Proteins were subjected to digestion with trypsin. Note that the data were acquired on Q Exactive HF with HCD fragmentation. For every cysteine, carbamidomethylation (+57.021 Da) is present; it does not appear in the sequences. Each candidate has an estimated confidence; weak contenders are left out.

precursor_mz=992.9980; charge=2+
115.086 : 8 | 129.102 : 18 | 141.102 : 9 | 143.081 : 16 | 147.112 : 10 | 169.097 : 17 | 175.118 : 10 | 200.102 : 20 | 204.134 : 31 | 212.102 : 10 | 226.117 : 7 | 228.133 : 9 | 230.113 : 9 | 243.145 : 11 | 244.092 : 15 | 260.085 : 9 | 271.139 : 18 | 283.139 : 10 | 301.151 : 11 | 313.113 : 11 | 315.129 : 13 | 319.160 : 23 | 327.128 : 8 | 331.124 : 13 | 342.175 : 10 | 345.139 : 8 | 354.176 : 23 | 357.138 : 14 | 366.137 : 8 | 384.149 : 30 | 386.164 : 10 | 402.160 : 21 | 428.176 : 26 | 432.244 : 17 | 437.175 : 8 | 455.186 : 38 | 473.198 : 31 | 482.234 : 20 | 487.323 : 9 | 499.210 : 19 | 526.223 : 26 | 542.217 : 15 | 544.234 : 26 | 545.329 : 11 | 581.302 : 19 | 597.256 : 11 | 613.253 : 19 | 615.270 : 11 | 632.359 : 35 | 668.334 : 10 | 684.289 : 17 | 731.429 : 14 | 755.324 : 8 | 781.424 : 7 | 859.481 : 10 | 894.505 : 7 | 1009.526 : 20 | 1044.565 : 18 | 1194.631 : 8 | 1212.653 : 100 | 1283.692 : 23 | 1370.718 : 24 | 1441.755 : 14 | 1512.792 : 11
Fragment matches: a2 = 115.086, y1-18 = 129.102, internal AP-28 = 141.102, b2 = 143.081, y1 = 147.112, internal AP = 169.097, internal GAA = 200.102, y2 = 204.134, b3-18 = 212.102, internal PAG = 226.117, internal QV = 228.133, b3 = 230.113, internal DGA = 244.092, internal SDG = 260.085, internal GAAA = 271.139, y3-18 = 301.151, internal DGAA = 315.129, y3 = 319.160, b4-18 = 327.128, internal ASDG = 331.124, b4 = 345.139, internal PAGQ = 354.176, b5-18 = 384.149, b5 = 402.160, y4 = 432.244, b6-18 = 455.186, b6 = 473.198, internal PAGQQ = 482.234, b7-18 = 526.223, b7 = 544.234, y5 = 545.329, internal PAGQQV = 581.302, b8-18 = 597.256, b8 = 615.270, y6 = 632.359, b9-18 = 684.289, y7 = 731.429, b10-18 = 755.324, y8 = 859.481, y10 = 1044.565, y12 = 1212.653, y13 = 1283.692, y14 = 1370.718, y15 = 1441.755, y16 = 1512.792
Peptide: AASDGAAASAPAGQQVSLLDGK (90%)
PTMs: none
Formula: C82H137N25O32
Precursor error: -2.4 ppm
Matched intensity: 78%
Bond coverage: 18 of 21
Neutral mass: 1983.981 Da